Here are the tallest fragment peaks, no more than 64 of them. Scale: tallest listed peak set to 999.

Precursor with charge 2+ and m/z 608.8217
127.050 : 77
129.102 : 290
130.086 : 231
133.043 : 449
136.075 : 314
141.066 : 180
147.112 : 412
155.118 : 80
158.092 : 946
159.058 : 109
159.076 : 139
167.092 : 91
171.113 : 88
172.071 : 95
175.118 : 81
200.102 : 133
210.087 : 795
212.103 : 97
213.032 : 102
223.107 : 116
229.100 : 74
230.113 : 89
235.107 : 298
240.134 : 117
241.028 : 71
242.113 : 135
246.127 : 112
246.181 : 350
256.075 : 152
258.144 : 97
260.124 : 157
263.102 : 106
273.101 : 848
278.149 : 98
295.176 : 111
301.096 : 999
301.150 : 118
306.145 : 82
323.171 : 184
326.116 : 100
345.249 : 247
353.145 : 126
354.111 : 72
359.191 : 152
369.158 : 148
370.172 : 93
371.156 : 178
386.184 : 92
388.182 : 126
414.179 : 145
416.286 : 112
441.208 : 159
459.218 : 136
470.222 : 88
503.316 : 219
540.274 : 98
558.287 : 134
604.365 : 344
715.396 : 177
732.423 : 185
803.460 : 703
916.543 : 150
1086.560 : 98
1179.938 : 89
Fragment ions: y1-H2O 129.102 | y1-NH3 130.086 | imm(C(cam)) 133.043 | b1 141.066 | y1 147.112 | int SA 159.076 | int AV 171.113 | int AQ 200.102 | int QT-H2O 212.103 | int QT 230.113 | int SAV-H2O 240.134 | int TSA-H2O 242.113 | y2 246.181 | int SAV 258.144 | int TSA 260.124 | a2 273.101 | b2 301.096 | int AQT 301.150 | y3 345.249 | int TSAV 359.191 | a3 386.184 | int AQTS 388.182 | b3 414.179 | y4 416.286 | y5 503.316 | y6 604.365 | y7-NH3 715.396 | y7 732.423 | y8 803.460 | y9 916.543
Proposed peptides:
- (+26)-NC(cam)IAQTSAVVK, probable, 90%
Modified residues: an acetaldehyde adduct on the N-terminus and carbamidomethylation on C2
Calculated monoisotopic mass: 1215.6282 Da
Backbone bonds with an ion: 10 of 10
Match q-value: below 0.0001
Taxon: Homo sapiens

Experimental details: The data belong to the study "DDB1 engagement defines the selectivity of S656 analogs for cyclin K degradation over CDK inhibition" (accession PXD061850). The sample comes from Homo sapiens. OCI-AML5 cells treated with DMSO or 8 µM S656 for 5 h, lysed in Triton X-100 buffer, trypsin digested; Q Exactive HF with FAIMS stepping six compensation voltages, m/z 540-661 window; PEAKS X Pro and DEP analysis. Conditions of this sample: strain: OCI-AML5; material: cells. Protein cleavage by trypsin. Instrument: Q Exactive HF; fragmentation: HCD.